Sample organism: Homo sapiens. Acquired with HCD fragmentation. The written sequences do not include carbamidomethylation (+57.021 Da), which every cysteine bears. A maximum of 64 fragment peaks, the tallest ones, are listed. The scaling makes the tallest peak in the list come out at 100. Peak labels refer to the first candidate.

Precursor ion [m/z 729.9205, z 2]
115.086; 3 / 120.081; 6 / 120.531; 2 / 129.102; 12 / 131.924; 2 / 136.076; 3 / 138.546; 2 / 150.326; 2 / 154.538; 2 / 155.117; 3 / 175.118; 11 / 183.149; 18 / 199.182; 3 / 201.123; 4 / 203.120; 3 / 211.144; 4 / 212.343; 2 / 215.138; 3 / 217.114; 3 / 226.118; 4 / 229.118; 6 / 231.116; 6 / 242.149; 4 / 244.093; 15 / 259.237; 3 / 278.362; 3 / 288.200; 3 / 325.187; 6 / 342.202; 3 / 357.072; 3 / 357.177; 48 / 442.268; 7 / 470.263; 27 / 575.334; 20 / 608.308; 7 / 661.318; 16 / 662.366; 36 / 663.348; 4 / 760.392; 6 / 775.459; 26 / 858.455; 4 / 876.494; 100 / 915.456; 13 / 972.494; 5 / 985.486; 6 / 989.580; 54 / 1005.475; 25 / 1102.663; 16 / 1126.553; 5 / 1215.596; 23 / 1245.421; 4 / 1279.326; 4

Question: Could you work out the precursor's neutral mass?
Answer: 1457.826 Da [(m/z − 1.00728) × 2].

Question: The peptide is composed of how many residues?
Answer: Its length is 13 residues.

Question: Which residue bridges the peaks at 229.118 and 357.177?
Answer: They sit 128.059 apart, and that matches glutamine (Q) (residue mass 128.059).

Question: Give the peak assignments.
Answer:
  175.118 y1
  201.123 a2
  203.120 MV-CO internal
  215.138 IT internal
  229.118 b2
  231.116 MV internal
  242.149 QL internal
  244.093 DQ internal
  288.200 y2
  357.177 b3
  442.268 a4
  470.263 b4
  575.334 y5
  662.366 y6
  775.459 y7
  876.494 y8
  989.580 y9
  1102.663 y10

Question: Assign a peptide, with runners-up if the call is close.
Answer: IDQLITISGMVIR
Assignment confidence: 0.99

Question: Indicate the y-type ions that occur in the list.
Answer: y1, y2, y5, y6, y7, y8, y9 and y10.

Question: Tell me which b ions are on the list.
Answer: b2, b3 and b4.

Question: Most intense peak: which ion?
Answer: The identity of the m/z 876.494 peak is y8: the last 8 residues (TISGMVIR), charge 1+.